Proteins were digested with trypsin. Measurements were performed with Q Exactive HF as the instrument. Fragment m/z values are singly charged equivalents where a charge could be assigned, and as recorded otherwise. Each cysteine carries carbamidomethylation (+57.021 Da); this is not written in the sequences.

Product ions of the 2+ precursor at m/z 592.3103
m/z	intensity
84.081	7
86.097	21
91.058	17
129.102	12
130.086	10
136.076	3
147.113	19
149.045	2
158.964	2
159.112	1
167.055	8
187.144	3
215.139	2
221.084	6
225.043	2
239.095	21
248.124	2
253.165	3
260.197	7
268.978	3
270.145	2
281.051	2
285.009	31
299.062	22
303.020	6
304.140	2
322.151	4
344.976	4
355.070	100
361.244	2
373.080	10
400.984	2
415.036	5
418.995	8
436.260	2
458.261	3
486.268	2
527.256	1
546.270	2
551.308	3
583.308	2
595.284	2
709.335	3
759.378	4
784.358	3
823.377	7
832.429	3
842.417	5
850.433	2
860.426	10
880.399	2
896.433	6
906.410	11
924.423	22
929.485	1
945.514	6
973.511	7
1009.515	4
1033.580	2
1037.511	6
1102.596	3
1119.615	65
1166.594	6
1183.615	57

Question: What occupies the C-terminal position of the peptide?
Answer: Lysine (K)

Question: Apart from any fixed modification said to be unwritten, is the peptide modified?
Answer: Yes. Modification list: oxidation on M4.

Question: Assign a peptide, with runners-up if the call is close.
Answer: LREM[Oxidation]YNTLK (confidence 99%)

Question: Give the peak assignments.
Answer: [(147.113, "y1"), (260.197, "y2"), (361.244, "y3"), (546.270, "b4"), (709.335, "b5"), (823.377, "b6"), (924.423, "b7"), (1037.511, "b8"), (129.102, "y1-H2O"), (130.086, "y1-NH3"), (458.261, "y4-NH3"), (850.433, "y7-CH4SO"), (527.256, "y8-NH3^2"), (253.165, "b2-NH3"), (759.378, "b6-CH4SO"), (860.426, "b7-CH4SO"), (906.410, "b7-H2O"), (973.511, "b8-CH4SO"), (896.433, "a7"), (1009.515, "a8"), (583.308, "p-H2O^2"), (1183.615, "p"), (84.081, "immonium K-NH3"), (86.097, "immonium L/I"), (136.076, "immonium Y")]

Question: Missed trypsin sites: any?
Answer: n = 1; after R2.